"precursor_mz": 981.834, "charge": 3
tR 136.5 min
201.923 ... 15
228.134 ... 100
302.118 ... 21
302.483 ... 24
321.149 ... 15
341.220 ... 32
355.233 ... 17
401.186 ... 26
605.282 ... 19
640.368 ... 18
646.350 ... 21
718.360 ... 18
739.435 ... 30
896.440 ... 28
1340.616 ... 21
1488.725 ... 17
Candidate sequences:
* VQLLGEVPGM[Oxidation]VGFLFTDEVSYAEDALK, good, 90%
PTMs: oxidation on M10
Calculated monoisotopic mass: 2942.4623 Da
Intensity explained: 74%
From protein: Glutamate--tRNA ligase (gltX, A0ACD4B1W0)
Protein positions: 386-412
Marked peaks: 646.350 (y(6)) | 896.440 (y(8)) | 1340.616 (y(12)) | 228.134 (b(2)) | 341.220 (b(3)) | 640.368 (b(6)) | 739.435 (b(7)) | 302.118 (PGM[Oxidation] internal) | 355.233 (QLL internal) | 401.186 (VPGM[Oxidation] internal)

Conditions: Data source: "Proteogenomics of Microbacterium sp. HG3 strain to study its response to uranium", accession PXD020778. Derived from Microbacterium sp. Sample conditions: strain: HG3. Protein cleavage by trypsin. These spectra were measured on Q Exactive HF.